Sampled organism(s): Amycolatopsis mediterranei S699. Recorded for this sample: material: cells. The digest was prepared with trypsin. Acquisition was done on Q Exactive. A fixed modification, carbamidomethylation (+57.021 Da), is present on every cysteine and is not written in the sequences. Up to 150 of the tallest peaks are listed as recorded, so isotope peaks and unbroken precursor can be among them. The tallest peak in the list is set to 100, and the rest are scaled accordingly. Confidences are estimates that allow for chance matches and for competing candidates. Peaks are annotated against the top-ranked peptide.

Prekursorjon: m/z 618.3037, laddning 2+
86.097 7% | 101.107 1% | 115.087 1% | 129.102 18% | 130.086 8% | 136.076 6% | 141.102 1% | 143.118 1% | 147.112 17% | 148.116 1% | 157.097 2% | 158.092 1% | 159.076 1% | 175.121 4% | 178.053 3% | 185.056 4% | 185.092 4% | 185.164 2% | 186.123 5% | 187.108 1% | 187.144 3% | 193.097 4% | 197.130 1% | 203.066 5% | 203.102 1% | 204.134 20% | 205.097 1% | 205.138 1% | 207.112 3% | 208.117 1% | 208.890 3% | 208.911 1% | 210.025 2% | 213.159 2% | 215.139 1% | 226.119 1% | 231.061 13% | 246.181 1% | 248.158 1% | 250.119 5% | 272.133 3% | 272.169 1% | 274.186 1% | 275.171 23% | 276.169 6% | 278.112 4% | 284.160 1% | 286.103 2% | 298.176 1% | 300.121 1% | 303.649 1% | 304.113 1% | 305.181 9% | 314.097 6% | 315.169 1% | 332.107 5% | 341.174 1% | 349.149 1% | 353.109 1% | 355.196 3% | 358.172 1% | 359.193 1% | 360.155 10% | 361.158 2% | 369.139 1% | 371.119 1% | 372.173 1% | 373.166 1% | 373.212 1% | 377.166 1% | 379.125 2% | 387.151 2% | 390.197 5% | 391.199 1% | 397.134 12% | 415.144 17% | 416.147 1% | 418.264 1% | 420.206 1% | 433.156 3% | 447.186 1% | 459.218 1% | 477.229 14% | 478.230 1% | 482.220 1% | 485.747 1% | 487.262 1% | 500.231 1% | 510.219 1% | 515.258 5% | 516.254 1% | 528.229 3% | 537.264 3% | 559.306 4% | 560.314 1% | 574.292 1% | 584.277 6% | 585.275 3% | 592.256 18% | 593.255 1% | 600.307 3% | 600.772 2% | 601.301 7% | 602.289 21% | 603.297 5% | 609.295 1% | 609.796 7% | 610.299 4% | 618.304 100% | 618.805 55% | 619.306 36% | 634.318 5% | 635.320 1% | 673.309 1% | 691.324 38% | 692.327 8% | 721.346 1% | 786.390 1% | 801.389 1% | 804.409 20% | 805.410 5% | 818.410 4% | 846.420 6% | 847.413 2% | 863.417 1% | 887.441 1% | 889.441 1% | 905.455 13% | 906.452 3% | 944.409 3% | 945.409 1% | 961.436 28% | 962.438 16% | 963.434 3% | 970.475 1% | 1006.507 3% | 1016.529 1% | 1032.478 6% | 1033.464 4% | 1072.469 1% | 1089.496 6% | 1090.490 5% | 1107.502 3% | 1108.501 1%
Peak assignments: 147.112 -> y1 +K | 204.134 -> y2 +G | 275.171 -> y3 +A | 390.197 -> y4 +D | 537.264 -> y5 +F | 634.318 -> y6 +P | 721.346 -> y7 +S | 272.133 -> b2 +RD | 515.258 -> b5 +GSV | 602.289 -> b6 +S | 961.436 -> b9 +PFD | 1032.478 -> b10 +A | 1089.496 -> b11 +G | 129.102 -> y1-H2O | 130.086 -> y1-NH3 | 186.123 -> y2-H2O | 187.108 -> y2-NH3 | 373.166 -> y4-NH3 | 889.441 -> y9-H2O | 584.277 -> b6-H2O | 944.409 -> b9-NH3 | 1072.469 -> b11-NH3 | 487.262 -> a5 | 574.292 -> a6 | 609.295 -> precursor-H2O++ | 609.796 -> precursor-NH3++ | 618.304 -> precursor++ | 284.160 -> int(VSP) | 360.155 -> int(PFD) | 447.186 -> int(SPFD) | 101.107 -> imm(K) | 148.116 -> y1 iso1 | 205.138 -> y2 iso1 | 361.158 -> int(PFD) iso1 | 391.199 -> y4 iso1 | 585.275 -> b6-H2O iso1 | 603.297 -> b6 iso1 | 610.299 -> precursor-NH3++ iso1 | 618.805 -> precursor++ iso1 | 619.306 -> precursor++ iso2 | 635.320 -> y6 iso1 | 945.409 -> b9-NH3 iso1 | 962.438 -> b9 iso1 | 963.434 -> b9 iso2 | 1090.490 -> b11 iso1
Proposed peptides:
1) RDGSVSPFDAGK (prob. 99%)
Formula: C52H82N16O19
Monoisotopic mass: 1234.5942 Da
Error: -1.1 ppm
Backbone bonds with an ion: 8 of 11
Organism: Amycolatopsis mediterranei
Precursor neutral mass: 1234.593 Da
Apparently also in the isolation window: DDTTIVDGDGTK (2+, m/z 618.78): 231.061 -> b2 | 248.158 -> y2 | 305.181 -> y3 | 332.107 -> b3 | 420.206 -> y4 | 433.156 -> b4 | 477.229 -> y5 | 592.256 -> y6 | 691.324 -> y7 | 804.409 -> y8 | 905.455 -> y9 | 1006.507 -> y10